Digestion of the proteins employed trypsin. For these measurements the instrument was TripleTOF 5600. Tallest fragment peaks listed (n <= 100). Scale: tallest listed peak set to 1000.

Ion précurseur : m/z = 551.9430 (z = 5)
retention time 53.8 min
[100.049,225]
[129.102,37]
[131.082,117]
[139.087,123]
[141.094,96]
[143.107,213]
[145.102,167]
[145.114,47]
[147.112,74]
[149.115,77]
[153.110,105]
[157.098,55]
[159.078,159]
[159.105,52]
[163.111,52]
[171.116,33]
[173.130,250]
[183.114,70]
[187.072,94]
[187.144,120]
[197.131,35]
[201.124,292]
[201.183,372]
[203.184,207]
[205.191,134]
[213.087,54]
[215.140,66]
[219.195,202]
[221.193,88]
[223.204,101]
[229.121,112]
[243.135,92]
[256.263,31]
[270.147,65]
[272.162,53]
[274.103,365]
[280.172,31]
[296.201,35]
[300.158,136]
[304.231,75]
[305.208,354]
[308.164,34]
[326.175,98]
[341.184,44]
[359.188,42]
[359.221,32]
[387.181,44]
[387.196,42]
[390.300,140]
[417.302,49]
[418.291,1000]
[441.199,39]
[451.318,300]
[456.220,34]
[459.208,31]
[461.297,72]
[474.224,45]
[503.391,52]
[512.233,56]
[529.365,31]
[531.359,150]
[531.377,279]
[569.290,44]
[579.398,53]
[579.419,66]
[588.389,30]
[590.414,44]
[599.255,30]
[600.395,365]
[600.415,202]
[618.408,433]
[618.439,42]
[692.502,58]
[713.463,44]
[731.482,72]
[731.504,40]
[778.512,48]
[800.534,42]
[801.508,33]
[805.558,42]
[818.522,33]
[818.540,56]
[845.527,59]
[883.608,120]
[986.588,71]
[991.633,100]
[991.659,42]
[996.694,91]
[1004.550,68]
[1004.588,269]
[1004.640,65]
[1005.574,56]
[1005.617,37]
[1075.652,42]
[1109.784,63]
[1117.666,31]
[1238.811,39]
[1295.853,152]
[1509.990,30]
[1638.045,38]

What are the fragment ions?
274.103 int. SAD, 305.208 cleaved tag, 359.188 int. SISA, 390.300 a1+, 418.291 b1+, 451.318 y1+, 459.208 int. DIET, 503.391 a2+, 531.377 b2+, 590.414 a3+, 600.395 b3-H2O+, 618.408 b3+, 731.504 b4+, 800.534 b5-H2O+, 818.522 b5+, 883.608 y2+, 986.588 b7-H2O+, 996.694 y3+, 1004.588 b7+, 1109.784 y4+, 1117.666 b8+, 1238.811 y5+, 1295.853 y6+, 1509.990 y8+

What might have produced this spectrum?
[iTRAQ8plex]-ILSISADIETIGEILK[iTRAQ8plex]K[iTRAQ8plex]
Confidence in the match: 0.99

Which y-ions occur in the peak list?
y1, y2, y3, y4, y5, y6 and y8.